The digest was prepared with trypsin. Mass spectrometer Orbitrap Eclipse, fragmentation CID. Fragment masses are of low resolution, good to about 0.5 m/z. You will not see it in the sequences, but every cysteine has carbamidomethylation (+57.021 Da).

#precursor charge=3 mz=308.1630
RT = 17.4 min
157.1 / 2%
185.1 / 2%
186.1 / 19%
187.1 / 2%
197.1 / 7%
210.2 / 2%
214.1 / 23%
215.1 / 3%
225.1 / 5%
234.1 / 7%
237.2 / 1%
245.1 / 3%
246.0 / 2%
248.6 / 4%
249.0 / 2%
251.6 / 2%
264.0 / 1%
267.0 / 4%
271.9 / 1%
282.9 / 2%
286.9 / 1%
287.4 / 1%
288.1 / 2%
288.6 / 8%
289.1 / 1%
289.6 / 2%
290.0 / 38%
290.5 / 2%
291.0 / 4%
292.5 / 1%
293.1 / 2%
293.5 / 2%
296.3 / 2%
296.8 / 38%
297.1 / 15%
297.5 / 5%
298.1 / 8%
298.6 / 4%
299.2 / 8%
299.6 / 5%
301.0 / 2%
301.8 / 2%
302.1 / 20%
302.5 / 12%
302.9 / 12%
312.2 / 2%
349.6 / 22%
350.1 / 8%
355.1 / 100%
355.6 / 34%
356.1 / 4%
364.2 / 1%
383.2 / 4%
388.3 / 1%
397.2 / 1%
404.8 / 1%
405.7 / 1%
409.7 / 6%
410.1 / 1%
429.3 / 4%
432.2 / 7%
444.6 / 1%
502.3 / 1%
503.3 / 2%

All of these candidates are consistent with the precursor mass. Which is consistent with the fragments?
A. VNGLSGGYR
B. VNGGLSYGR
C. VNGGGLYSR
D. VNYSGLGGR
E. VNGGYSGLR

It is E, VNGGYSGLR.

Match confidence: 0.85
Explained peaks:
a(2) 186.1
b(2) 214.1
b(6)^2 290.0
prec-18^3 302.1
y(7)^2 355.1
y(4) 432.2